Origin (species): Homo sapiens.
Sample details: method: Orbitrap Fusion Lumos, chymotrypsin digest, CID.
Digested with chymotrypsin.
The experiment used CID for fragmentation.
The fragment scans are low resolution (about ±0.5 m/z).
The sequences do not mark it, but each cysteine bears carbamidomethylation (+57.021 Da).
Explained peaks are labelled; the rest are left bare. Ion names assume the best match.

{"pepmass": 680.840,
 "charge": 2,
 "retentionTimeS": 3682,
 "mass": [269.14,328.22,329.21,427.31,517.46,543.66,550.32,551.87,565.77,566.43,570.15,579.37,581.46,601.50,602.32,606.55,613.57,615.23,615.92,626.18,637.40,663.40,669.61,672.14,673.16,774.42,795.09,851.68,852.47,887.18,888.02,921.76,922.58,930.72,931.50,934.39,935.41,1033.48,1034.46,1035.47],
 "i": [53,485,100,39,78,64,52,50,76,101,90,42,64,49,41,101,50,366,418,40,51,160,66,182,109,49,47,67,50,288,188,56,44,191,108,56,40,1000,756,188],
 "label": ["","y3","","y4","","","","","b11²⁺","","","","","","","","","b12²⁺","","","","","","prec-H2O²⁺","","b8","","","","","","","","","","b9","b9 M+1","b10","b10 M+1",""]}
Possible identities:
1. GGARMAETCVPVL: 0.99
Elemental formula: C56H97N17O18S2; Monoisotopic mass: 1359.6639 Da; Intensity explained: 50%; Neutral mass: 1359.665 Da; Cleavage: one end was not made by the enzyme